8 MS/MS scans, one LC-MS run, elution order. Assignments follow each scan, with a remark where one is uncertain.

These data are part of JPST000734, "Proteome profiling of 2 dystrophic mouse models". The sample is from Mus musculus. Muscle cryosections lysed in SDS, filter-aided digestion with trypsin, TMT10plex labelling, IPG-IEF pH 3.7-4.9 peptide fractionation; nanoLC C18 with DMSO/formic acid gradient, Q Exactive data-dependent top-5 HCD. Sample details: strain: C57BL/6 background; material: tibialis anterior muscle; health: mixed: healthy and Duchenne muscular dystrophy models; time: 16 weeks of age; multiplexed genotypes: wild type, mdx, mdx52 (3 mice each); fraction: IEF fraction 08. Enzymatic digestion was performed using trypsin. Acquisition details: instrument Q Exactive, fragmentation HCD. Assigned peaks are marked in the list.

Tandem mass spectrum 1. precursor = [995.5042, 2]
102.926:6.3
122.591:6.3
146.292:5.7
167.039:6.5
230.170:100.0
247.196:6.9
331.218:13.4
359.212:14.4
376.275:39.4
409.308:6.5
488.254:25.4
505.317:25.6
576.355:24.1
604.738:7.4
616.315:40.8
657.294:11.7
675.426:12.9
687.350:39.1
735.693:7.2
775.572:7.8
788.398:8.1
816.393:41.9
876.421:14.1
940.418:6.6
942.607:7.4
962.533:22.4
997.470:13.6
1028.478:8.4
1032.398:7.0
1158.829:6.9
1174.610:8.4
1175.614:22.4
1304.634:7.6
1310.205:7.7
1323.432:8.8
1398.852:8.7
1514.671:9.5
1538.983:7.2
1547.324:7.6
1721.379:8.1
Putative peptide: not identified

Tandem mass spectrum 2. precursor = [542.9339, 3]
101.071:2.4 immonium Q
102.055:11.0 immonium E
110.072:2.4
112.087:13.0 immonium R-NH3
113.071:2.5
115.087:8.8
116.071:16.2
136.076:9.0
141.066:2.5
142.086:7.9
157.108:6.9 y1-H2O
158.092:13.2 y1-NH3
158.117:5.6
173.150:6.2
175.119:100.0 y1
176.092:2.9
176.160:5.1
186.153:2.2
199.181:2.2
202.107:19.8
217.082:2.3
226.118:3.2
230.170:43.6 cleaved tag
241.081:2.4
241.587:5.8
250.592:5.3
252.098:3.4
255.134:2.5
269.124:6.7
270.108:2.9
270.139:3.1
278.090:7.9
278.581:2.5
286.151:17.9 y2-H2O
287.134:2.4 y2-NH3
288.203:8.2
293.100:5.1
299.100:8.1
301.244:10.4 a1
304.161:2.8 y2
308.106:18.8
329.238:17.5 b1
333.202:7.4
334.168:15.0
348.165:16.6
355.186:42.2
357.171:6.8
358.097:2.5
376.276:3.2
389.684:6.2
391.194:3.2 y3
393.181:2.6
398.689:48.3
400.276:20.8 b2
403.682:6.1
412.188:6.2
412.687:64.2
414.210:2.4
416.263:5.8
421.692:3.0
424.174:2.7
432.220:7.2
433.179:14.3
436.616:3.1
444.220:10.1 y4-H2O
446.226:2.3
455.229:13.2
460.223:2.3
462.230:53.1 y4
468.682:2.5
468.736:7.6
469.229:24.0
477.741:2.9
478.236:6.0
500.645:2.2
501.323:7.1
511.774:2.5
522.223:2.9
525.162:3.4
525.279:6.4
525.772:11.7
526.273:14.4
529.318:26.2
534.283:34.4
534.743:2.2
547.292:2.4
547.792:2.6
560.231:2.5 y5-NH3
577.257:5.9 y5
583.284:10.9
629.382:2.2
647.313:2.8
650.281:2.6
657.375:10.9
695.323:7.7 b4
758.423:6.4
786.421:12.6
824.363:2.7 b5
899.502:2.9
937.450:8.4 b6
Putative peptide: (tmt)-VAEQELLDASER with a calcium ion in place of two protons (+37.947 Da) (unlocalised)
Confidence: 0.90
Species: Mus musculus

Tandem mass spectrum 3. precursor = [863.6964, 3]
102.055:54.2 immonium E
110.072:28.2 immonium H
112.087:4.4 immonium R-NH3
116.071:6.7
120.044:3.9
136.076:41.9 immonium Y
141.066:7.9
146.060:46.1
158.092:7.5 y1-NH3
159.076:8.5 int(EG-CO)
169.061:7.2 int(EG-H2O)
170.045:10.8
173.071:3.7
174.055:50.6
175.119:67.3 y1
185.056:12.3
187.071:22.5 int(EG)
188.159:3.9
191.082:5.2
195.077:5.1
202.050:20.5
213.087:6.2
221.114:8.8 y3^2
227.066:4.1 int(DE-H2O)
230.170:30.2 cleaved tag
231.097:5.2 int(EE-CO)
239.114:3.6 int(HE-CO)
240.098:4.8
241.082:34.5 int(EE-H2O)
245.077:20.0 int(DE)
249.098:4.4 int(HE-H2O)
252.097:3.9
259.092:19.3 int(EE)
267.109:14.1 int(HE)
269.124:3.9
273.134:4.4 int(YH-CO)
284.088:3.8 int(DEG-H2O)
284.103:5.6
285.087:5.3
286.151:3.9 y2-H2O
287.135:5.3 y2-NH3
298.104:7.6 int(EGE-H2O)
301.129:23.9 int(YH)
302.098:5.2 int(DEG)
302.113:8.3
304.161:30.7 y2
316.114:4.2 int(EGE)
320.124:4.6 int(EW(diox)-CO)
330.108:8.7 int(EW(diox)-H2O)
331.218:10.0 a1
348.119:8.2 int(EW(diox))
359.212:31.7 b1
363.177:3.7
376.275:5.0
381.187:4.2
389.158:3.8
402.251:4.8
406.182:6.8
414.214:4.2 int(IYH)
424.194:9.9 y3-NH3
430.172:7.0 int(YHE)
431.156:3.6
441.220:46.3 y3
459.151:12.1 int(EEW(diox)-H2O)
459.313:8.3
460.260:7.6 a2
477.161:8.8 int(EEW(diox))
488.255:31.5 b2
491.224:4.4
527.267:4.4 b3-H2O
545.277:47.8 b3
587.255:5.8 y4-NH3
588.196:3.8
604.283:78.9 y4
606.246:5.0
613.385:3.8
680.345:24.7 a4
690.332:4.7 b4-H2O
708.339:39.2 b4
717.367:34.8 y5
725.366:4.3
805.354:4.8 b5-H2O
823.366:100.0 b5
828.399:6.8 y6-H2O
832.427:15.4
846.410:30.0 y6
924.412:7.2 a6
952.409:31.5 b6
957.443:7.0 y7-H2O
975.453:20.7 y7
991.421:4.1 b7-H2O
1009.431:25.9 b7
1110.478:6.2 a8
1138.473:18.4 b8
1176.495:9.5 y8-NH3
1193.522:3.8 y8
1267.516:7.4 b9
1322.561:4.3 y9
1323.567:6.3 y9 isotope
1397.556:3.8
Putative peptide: (tmt)-EEGYDEGEEEW(diox)EEIYHER
Confidence: 0.90
PTMs: a TMT 6/10/11-plex tag on the N-terminus and dioxidation on W11 | Matched intensity: 80% | Species: Mus musculus

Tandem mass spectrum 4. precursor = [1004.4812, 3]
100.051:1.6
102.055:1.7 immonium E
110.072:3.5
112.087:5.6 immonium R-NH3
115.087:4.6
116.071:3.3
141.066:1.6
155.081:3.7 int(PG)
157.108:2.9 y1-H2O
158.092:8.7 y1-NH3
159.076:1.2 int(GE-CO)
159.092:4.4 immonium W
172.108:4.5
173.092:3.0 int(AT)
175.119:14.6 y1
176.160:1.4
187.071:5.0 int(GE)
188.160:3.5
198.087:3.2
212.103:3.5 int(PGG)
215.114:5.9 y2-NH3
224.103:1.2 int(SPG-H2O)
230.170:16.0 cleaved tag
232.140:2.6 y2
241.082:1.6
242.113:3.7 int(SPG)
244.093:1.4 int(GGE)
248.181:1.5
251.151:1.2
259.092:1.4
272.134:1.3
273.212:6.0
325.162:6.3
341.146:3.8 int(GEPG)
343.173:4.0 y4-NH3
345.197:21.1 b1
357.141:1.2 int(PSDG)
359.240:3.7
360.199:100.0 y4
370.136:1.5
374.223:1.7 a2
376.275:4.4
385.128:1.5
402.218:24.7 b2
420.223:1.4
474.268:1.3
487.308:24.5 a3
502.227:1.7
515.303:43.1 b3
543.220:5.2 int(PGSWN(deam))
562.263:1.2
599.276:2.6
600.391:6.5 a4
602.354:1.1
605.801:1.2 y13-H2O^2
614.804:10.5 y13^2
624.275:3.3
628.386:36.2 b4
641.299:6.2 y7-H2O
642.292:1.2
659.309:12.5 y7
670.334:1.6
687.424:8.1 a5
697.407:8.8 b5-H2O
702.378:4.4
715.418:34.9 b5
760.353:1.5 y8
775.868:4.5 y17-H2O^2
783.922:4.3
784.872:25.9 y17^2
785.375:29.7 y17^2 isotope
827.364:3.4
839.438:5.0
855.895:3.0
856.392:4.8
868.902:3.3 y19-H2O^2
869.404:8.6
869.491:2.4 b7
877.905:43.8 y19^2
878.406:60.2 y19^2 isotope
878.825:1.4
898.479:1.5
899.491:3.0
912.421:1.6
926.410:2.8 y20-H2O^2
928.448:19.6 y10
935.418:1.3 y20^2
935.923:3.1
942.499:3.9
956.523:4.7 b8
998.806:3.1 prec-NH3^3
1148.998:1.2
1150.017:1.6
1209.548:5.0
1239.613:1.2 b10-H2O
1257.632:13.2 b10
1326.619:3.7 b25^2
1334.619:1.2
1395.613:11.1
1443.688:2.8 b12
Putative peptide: (tmt)-DGLLSPGSWN(deam)GEPGGEGSRPATPSDGAGR
Confidence: 0.99
PTMs: a TMT 6/10/11-plex tag on the N-terminus and deamidation on N10 | Matched intensity: 82% | Species: Mus musculus

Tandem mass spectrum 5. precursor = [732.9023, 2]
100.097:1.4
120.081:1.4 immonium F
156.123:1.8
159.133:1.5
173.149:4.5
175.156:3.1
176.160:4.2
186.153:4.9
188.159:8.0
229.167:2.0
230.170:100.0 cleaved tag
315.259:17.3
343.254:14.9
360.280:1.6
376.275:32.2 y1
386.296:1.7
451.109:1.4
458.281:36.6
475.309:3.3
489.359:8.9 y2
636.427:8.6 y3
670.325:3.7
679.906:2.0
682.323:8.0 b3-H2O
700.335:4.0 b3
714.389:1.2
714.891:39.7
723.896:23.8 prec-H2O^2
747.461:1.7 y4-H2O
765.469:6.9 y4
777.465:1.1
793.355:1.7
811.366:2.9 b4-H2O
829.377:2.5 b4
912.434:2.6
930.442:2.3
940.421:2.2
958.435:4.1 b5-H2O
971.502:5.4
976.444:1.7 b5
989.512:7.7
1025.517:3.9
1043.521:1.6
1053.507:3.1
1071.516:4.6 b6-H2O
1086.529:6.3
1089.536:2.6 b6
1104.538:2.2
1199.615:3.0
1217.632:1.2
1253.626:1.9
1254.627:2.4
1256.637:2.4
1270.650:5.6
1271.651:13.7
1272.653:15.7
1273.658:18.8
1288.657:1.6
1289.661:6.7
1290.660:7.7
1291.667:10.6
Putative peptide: (tmt)-ERFEFLK(tmt) and a calcium ion in place of two protons (+37.947 Da), position not fixed by the fragments
Confidence: 0.90
Species: Mus musculus

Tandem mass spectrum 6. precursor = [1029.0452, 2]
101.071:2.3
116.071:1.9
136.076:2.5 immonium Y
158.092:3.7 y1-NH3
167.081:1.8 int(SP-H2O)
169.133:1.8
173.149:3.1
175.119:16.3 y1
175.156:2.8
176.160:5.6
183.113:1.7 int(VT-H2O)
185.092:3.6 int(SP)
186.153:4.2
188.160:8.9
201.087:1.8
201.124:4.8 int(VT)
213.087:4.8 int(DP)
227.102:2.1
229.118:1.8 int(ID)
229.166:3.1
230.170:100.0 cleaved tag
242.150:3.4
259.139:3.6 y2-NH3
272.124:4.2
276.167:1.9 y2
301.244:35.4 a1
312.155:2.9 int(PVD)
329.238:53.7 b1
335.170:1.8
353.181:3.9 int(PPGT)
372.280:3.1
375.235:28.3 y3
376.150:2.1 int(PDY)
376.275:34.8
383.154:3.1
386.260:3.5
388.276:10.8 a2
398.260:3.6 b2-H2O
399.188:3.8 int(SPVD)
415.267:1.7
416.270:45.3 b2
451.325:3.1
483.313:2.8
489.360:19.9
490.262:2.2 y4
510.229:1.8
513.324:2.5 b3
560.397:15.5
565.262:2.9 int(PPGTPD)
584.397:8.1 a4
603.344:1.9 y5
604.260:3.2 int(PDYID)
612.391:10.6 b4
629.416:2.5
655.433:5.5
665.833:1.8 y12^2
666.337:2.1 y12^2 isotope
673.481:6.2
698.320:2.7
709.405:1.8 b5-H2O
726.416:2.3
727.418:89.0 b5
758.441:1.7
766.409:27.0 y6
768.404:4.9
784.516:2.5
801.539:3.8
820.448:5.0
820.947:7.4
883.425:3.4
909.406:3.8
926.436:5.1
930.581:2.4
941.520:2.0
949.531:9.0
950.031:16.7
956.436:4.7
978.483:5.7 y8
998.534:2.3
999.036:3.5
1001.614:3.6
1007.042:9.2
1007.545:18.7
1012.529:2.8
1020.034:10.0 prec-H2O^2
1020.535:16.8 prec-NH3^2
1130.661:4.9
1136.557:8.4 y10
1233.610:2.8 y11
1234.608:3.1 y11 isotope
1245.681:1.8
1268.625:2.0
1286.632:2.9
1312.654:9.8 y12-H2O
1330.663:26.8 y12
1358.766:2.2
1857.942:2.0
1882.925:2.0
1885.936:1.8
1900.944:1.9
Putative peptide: (tmt)-VSPVDPPGTPDYIDVTR
Confidence: 0.99
PTMs: a TMT 6/10/11-plex tag on the N-terminus | Matched intensity: 66% | Species: Mus musculus

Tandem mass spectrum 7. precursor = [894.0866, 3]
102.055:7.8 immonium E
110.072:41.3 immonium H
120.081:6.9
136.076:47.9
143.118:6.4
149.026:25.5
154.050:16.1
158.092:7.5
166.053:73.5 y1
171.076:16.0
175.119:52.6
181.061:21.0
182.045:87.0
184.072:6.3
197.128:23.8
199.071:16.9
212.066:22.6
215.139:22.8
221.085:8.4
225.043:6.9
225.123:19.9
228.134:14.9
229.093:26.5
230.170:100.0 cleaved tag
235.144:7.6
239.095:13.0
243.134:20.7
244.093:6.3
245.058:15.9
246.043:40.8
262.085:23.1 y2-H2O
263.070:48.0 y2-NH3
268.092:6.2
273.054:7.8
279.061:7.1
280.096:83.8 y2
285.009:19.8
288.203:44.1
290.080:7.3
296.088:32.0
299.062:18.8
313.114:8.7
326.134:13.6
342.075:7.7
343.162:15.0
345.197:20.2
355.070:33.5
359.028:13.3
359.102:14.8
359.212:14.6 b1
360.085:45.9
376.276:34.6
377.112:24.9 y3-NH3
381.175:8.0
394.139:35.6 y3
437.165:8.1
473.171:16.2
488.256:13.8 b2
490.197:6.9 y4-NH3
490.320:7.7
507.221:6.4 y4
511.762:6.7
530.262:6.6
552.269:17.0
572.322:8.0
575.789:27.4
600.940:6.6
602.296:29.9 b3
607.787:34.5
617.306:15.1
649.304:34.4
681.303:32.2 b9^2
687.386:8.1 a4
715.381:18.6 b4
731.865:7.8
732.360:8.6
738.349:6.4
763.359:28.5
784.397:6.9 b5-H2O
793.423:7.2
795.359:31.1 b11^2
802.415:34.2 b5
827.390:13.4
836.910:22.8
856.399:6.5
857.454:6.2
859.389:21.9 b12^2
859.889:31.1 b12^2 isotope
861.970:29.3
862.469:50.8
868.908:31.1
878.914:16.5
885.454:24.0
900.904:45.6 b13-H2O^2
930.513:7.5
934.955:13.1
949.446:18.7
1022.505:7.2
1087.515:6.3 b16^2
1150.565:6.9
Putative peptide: (tmt)-EENLSM(diox)HQMLDQTLLELNNM(ox)
Confidence: 0.60
Close rivals: (tmt)-EENLSMHQM(diox)LDQTLLELNNM(ox) - 0.25
The peaks do not settle the modification site.

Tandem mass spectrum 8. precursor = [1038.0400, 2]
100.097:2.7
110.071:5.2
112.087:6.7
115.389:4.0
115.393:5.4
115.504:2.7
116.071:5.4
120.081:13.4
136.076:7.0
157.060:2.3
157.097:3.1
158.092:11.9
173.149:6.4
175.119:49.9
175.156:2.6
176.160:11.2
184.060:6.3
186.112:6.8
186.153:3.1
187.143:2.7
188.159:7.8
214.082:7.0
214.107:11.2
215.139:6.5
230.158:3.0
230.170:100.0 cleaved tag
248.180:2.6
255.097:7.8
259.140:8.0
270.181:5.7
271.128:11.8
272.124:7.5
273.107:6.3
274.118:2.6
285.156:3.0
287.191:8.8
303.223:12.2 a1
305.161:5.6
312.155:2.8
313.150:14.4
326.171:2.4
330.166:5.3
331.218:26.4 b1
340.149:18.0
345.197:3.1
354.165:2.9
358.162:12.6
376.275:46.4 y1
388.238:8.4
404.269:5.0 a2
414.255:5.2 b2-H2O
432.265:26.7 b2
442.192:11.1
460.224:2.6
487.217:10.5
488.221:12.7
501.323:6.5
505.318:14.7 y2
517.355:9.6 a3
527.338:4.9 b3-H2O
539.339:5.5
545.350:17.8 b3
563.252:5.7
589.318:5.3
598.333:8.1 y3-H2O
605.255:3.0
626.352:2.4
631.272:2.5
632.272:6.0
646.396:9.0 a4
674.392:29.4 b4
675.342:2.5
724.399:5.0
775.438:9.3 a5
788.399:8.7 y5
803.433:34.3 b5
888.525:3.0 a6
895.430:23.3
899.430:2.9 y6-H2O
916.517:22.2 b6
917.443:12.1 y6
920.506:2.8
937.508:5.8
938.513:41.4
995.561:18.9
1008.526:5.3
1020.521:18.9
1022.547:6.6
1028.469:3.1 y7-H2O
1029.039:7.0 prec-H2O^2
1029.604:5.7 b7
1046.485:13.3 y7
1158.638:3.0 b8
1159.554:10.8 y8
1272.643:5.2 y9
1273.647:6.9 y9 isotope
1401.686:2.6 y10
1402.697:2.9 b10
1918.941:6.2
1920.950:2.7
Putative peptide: (tmt)-TTLEELLEEDGE(-h2o)EK(tmt)
Confidence: 0.45
Close rivals: (tmt)-TTLEELLEED(-h2o)GEEK(tmt) - 0.40
The peaks do not settle the modification site.
Species: Mus musculus